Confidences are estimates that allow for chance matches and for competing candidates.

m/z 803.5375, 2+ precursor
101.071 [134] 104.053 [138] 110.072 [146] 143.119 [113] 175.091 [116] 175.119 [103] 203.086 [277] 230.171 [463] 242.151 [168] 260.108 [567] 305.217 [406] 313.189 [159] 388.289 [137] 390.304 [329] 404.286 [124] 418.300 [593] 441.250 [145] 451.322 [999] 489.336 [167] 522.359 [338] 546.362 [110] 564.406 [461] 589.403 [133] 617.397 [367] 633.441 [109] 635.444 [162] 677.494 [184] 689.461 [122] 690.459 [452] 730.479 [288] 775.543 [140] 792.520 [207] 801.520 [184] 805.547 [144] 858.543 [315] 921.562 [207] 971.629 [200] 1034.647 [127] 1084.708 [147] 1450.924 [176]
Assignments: 242.151 (internal GAL); 305.217 (tag ion); 313.189 (internal AGAL); 390.304 (a1); 418.300 (b1); 451.322 (y1); 489.336 (b2); 522.359 (y2); 546.362 (b3); 589.403 (a4); 617.397 (b4); 635.444 (y3); 730.479 (b5); 801.520 (b6); 805.547 (y5); 858.543 (b7); 971.629 (b8); 1084.708 (b9)
Likeliest peptide: (+304.21)-LAGALAGLIAK(+304.21) (99%)
Formula: C62[13C]14H134N14[15N]4O18 | Theoretical neutral mass: 1605.0475 Da | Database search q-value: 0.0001 | Source protein: Dystonin (Dst, Q91ZU6) | Location: 6848-6858 | Measured neutral mass: 1605.060 Da

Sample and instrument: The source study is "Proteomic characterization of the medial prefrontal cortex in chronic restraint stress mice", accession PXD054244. The sample was prepared from Mus musculus. Sample details: material: medial prefrontal cortex. The digestion used trypsin. Mass spectrometer used: Orbitrap Fusion Lumos.